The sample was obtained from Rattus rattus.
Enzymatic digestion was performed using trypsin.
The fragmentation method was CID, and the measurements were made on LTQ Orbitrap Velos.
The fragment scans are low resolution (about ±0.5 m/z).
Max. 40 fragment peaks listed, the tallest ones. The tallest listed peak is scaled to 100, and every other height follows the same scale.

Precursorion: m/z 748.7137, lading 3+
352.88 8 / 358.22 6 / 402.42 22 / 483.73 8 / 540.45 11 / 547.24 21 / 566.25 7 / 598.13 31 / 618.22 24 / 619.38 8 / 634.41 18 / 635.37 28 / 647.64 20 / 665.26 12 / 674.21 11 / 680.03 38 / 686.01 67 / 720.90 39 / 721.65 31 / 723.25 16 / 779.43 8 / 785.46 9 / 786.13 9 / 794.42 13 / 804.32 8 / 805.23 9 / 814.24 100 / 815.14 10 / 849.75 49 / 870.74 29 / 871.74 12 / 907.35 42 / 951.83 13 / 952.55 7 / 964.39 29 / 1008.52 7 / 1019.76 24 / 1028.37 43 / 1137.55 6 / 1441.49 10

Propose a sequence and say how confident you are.
1) (+42.01)-M(+15.99)QNDAGEFVDLYVPRK(+304.21): firm, 99%

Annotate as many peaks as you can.
352.88: y3++; 402.42: y4++; 483.73: y5++; 540.45: y6++; 598.13: y7++; 647.64: y8++; 720.90: y9++; 785.46: y10++; 814.24: y11++; 849.75: y12++; 907.35: y13++; 964.39: y14++; 1028.37: y15++; 686.01: y15+++; 547.24: b4+; 618.22: b5+; 804.32: b7+; 1441.49: b12+; 805.23: y11-H2O++; 1137.55: a10+; 619.38: b5+ isotope